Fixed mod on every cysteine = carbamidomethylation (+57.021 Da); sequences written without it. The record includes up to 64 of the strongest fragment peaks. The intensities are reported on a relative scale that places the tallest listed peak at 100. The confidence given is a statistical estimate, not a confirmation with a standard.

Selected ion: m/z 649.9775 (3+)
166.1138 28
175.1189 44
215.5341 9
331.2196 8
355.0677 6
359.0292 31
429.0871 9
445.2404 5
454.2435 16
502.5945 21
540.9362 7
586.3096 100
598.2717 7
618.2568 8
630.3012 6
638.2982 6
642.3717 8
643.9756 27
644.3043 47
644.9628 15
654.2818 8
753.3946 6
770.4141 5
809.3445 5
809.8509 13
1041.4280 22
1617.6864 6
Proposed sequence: [-17.0265]-QTDDGRFTHHGAPVDRR
Posterior probability: 90%
Modified residues: cyclisation to pyroglutamate on the N-terminus; Molecular formula: C81H122N30O27; Theoretical neutral mass: 1946.9096 Da; Precursor mass error: +0.6 ppm; Neutral mass: 1946.911 Da; Order not fixed by the main ion series: Q1-D3, G5-H9, P13-D15
Assigned peaks:
- y2^2, 166.1138
- y1, 175.1189
- y2, 331.2196
- y8-18^2, 445.2404
- y8^2, 454.2435
- y14^3, 540.9362
- b11^2, 618.2568
- y5, 642.3717
- parent-18^3, 643.9756
- parent-17^3, 644.3043
- y13^2, 753.3946
- y7, 770.4141
- b15^2, 809.3445
- b9, 1041.4280
- b15, 1617.6864

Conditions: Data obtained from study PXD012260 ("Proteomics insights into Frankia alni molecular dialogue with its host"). Sample source (organism): Frankia alni ACN14a. Recorded for this sample: strain: ACN14a. The proteins were cleaved with trypsin. These spectra were measured on Q Exactive.